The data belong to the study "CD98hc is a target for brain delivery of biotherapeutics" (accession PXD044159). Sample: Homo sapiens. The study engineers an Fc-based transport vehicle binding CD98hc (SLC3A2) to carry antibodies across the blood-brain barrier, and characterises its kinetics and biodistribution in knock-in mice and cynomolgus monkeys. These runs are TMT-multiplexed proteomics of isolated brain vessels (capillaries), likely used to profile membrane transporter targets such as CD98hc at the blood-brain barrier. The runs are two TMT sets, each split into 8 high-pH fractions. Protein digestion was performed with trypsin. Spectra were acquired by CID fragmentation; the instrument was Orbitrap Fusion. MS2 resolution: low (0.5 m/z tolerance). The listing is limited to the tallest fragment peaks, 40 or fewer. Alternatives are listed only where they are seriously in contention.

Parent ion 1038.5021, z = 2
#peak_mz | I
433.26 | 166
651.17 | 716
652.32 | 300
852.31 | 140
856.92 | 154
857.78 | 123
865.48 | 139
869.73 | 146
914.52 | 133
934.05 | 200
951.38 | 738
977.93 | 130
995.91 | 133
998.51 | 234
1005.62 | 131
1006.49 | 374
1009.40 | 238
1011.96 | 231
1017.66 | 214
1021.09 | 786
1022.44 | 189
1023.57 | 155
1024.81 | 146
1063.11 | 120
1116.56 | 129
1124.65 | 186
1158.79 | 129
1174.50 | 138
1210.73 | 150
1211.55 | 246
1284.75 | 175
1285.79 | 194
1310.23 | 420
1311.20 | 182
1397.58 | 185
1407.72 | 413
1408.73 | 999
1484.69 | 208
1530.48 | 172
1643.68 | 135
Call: DVDYVC(+57.02)ISDNYWLGK(+229.16) [likely, 75%]
Measured neutral mass: 2074.990 Da
Labelled peaks:
* 1211.55 = y8
* 1009.40 = y6
* 1484.69 = y10
* 1124.65 = y7
* 1530.48 = b12
* 433.26 = y2
* 1643.68 = b13